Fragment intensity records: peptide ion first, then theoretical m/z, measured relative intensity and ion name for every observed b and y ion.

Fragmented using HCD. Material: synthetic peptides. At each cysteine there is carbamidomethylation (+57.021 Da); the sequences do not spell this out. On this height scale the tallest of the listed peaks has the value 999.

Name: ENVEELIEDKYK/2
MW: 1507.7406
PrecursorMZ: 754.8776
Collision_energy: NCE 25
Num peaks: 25
147.11 220 y1
244.09 999 b2
310.18 300 y2
343.16 450 b3
438.27 380 y3
472.20 220 b4
519.28 50 y8++
553.30 310 y4
583.80 150 y9++
600.29 20 b10++
601.25 240 b5
633.33 539 y10++
682.34 699 y5
690.36 300 y11++
714.33 280 b6
795.42 779 y6
827.41 130 b7
908.51 579 y7
956.46 50 b8
1037.55 609 y8
1071.48 60 b9
1166.59 789 y9
1199.58 30 b10
1265.66 250 y10
1362.64 90 b11

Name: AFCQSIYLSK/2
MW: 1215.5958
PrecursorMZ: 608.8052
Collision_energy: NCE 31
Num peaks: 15
147.11 150 y1
219.11 350 b2
234.14 490 y2
347.23 320 y3
379.14 200 b3
499.75 440 y8++
507.20 20 b4
510.29 569 y4
573.29 100 y9++
594.23 20 b5
623.38 170 y5
710.41 789 y6
838.47 559 y7
998.50 999 y8
1145.57 20 y9

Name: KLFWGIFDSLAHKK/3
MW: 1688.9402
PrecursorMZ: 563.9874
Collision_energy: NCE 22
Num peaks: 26
147.11 30 y1
242.19 30 b2
275.21 10 y2
342.21 70 y6++
389.25 10 b3
399.73 20 y7++
412.27 20 y3
473.26 70 y8++
483.30 60 y4
504.27 10 b8++
547.79 20 b9++
558.31 999 y10++
575.33 10 b4
596.39 20 y5
632.36 40 b5
651.35 60 y11++
683.42 30 y6
708.38 20 b12++
724.89 260 y12++
745.44 70 b6
772.42 70 b13++
781.43 350 y13++
798.45 40 y7
945.52 30 y8
1007.53 30 b8
1094.57 10 b9

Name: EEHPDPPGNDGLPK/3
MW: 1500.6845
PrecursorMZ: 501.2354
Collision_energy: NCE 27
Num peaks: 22
147.11 70 y1
244.17 619 y2
304.62 150 b5++
322.17 20 y6++
353.15 140 b6++
357.25 10 y3
396.15 210 b3
399.21 380 y8++
401.67 20 b7++
414.27 280 y4
430.18 50 b8++
447.74 679 y9++
529.30 230 y5
553.78 10 y11++
608.23 999 b5
643.34 320 y6
700.36 959 y7
705.28 619 b6
797.42 839 y8
859.36 110 b8
894.47 110 y9
1145.45 40 b11

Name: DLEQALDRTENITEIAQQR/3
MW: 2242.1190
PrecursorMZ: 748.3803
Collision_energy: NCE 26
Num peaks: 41
175.12 60 y1
229.12 290 b2
303.18 90 y2
308.18 30 y5++
358.16 170 b3
423.23 80 y7++
431.24 230 y3
471.24 10 b8++
479.77 20 y8++
486.22 100 b4
502.27 529 y4
521.76 30 b9++
536.79 10 y9++
557.26 170 b5
586.28 60 b10++
615.36 509 y5
643.30 370 b11++
670.34 60 b6
699.85 300 b12++
729.89 90 y12++
744.40 549 y6
750.37 160 b13++
785.37 20 b7
787.40 260 y13++
814.89 80 b14++
843.94 490 y14++
845.45 999 y7
871.43 70 b15++
879.46 609 y15++
941.47 60 b8
943.49 430 y16++
958.53 90 y8
1008.01 290 y17++
1042.52 60 b9
1072.57 120 y9
1171.56 170 b10
1201.62 20 y10
1285.60 270 b11
1398.69 110 b12
1499.73 20 b13
1628.78 30 b14

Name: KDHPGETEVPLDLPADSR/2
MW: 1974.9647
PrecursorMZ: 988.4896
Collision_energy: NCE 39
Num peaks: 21
175.12 130 y1
244.13 90 b2
262.15 999 y2
377.18 30 y3
381.19 290 b3
545.27 190 y5
658.35 729 y6
664.30 30 b6
773.38 30 y7
857.92 20 b16++
886.46 20 y8
894.40 70 b8
924.44 20 y17++
983.52 330 y9
993.46 40 b9
1082.58 70 y10
1211.63 20 y11
1312.67 40 y12
1318.63 20 b12
1498.74 10 y14
1595.79 20 y15

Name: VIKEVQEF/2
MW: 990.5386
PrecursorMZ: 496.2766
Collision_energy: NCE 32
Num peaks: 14
166.09 999 y1
213.16 230 b2
295.13 60 y2
341.25 50 b3
349.22 40 b6++
413.74 20 b7++
423.19 70 y3
470.30 260 b4
522.26 50 y4
569.37 140 b5
697.42 170 b6
779.39 859 y6
826.47 130 b7
892.48 190 y7

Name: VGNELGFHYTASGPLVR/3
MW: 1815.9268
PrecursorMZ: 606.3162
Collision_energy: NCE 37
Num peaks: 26
136.07 110 imm(Y)
157.10 230 b2
175.12 320 y1
242.67 60 y4++
271.14 140 b3
274.19 50 y2
387.27 40 y3
400.18 60 b4
484.32 130 y4
541.35 240 y5
550.80 340 y10++
624.33 50 y11++
628.38 390 y6
652.84 120 y12++
699.41 450 y7
709.38 140 y13++
773.90 30 y14++
800.46 989 y8
830.93 40 y15++
854.42 20 b8
859.44 180 y16++
963.53 999 y9
1100.58 330 y10
1247.65 60 y11
1304.67 200 y12
1417.76 30 y13

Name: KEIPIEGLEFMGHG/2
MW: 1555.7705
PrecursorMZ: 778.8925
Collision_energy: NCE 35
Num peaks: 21
213.10 589 y2
258.14 330 b2
270.12 430 y3
371.23 999 b3
384.22 30 b7++
401.16 230 y4
468.28 50 b4
548.23 410 y5
581.37 40 b5
593.78 200 y11++
677.27 200 y6
710.41 50 b6
790.36 60 y7
847.38 320 y8
880.51 40 b8
976.42 300 y9
1009.56 60 b9
1089.50 140 y10
1186.56 749 y11
1299.64 60 y12
1344.69 50 b12

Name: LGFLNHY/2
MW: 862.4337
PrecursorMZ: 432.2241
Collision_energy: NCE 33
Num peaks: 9
171.11 250 b2
182.08 120 y1
318.18 100 b3
319.14 999 y2
347.17 60 y5++
433.18 490 y3
546.27 370 y4
693.34 260 y5
750.36 859 y6

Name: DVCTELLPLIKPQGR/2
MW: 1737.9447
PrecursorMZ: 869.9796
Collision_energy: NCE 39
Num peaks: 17
175.12 50 y1
215.10 150 b2
375.13 140 b3
454.79 40 y8++
457.25 350 y4
476.18 30 b4
585.35 150 y5
605.22 40 b5
698.43 90 y6
718.31 10 b6
811.51 50 y7
908.57 999 y8
1021.65 200 y9
1134.74 140 y10
1263.78 70 y11
1364.83 60 y12
1524.86 10 y13

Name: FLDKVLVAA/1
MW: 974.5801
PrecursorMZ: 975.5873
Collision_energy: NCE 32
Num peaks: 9
261.16 200 b2
376.19 280 b3
504.28 360 b4
600.41 20 y6
603.35 999 b5
715.43 20 y7
716.43 669 b6
815.50 340 b7
886.54 120 b8

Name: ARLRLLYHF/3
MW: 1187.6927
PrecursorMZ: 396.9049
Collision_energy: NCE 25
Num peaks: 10
166.09 290 y1
249.17 20 b4++
303.15 30 y2
362.25 50 b6++
443.78 519 b7++
466.21 20 y3
481.28 30 y7++
512.31 999 b8++
579.29 10 y4
886.56 20 b7

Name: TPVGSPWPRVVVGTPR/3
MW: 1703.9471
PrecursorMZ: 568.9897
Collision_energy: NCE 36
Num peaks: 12
175.12 50 y1
199.11 100 b2
272.17 30 y2
298.18 30 b3
430.24 30 y4
490.80 80 y9++
529.31 30 y5
632.37 290 y11++
675.89 90 y12++
704.40 999 y13++
753.93 619 y14++
802.46 100 y15++